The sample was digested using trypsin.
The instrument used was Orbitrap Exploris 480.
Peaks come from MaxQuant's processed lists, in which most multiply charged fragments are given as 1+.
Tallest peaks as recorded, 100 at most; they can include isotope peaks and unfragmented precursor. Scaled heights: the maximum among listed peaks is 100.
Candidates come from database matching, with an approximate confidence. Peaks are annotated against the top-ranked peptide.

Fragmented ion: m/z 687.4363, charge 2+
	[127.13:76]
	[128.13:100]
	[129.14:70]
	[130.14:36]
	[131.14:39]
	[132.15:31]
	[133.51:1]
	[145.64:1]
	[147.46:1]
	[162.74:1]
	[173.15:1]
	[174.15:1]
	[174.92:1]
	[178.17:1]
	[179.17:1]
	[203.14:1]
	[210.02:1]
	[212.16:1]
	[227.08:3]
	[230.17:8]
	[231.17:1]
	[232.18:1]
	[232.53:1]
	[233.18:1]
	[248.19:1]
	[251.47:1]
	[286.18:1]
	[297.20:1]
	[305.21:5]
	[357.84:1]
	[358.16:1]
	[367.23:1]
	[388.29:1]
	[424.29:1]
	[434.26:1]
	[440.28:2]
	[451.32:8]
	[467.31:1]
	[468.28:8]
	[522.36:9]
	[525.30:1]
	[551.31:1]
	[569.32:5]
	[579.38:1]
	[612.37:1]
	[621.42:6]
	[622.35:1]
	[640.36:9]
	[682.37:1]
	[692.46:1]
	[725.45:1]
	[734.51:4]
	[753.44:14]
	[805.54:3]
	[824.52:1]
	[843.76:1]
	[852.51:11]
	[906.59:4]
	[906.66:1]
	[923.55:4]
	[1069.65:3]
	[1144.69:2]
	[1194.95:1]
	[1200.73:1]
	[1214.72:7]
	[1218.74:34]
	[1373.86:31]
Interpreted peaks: y1 = 451.32; y2 = 522.36; y3 = 621.42; y4 = 734.51; y5 = 805.54; y6 = 906.59; b1 = 468.28; b2 = 569.32; b3 = 640.36; b4 = 753.44; b5 = 852.51; b6 = 923.55; b2-18 = 551.31; b3-18 = 622.35; a1 = 440.28; a3 = 612.37; a4 = 725.45; a5 = 824.52; parent = 1373.86; int TAL = 286.18; cleaved tag = 305.21; tag reporter = 127.13; tag reporter = 128.13; tag reporter = 129.14; tag reporter = 130.14; tag reporter = 131.14; tag reporter = 132.15
Candidates, best first: {"(+304.21)-YTALVAK(+304.21)": "almost certain"}
Chemical formula: C52[13C]14H110N10[15N]4O16
Bonds covered: 6 of 6
Measured neutral mass: 1372.858 Da
Order not shown by the fragments: none